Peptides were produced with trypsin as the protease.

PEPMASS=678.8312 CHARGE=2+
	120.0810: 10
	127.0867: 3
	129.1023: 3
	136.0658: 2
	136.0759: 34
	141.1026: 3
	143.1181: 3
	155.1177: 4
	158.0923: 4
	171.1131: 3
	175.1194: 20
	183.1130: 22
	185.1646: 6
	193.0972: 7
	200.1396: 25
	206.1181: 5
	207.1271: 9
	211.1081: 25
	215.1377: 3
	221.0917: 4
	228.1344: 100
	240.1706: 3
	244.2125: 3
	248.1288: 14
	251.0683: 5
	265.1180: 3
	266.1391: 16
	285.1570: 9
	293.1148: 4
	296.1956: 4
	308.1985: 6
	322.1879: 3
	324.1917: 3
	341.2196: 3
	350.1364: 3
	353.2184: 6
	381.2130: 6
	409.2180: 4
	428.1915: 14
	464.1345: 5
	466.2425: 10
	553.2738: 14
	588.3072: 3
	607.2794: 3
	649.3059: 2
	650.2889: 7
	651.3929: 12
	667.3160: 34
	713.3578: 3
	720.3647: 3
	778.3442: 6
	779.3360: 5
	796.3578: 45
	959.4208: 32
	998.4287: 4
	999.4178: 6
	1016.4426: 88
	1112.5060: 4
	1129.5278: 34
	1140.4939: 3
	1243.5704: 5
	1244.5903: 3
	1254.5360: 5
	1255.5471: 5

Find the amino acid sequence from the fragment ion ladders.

The precursor has m/z 678.8312 and charge 2+, which gives a neutral mass of 1355.648 Da.

y series (read from the C-terminus; start 19.018, water plus a proton):
y1 175.1194: +156.1016 = R
y2 322.1879: +147.0685 = F
y3 409.2180: +87.0301 = S
y4 466.2425: +57.0245 = G
y5 553.2738: +87.0313 = S
y6 667.3160: +114.0422 = N
y7 796.3578: +129.0418 = E
y8 959.4208: +163.0630 = Y
y9 1016.4426: +57.0218 = G
y10 1129.5278: +113.0852 = L/I
y11 1243.5704: +114.0426 = N
Final y -> MH+: 113.08 = L/I

Start at 1.007 (a proton) and follow the b series from the N-terminus:
b2 228.1344: +227.1271 = tentatively A + R, or L/I + N, or Q + V, order unknown
b3 341.2196: +113.0852 = L/I

Peptide match LNLGYENSGSFR; calc. mass 1355.647 Da. Caveat: nothing in these steps tells L from I.

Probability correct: 0.99
Peak labels: y_1 at 175.1194, y_2 at 322.1879, y_3 at 409.2180, y_4 at 466.2425, y_5 at 553.2738, y_6 at 667.3160, y_7 at 796.3578, y_8 at 959.4208, y_9 at 1016.4426, y_10 at 1129.5278, y_11 at 1243.5704, b_2 at 228.1344, b_3 at 341.2196, y_1-NH3 at 158.0923, y_6-H2O at 649.3059, y_6-NH3 at 650.2889, y_7-H2O at 778.3442, y_7-NH3 at 779.3360, y_9-H2O at 998.4287, y_9-NH3 at 999.4178, y_10-NH3 at 1112.5060, b_2-NH3 at 211.1081, b_3-NH3 at 324.1917, b_4-NH3 at 381.2130, a_2 at 200.1396, int. LG-CO at 143.1181, int. LG at 171.1131, int. GY-CO at 193.0972, int. GY at 221.0917, int. YE-CO at 265.1180, int. NLG at 285.1570, int. YE at 293.1148, int. GYE at 350.1364, Imm-F at 120.0810, Imm-Y at 136.0759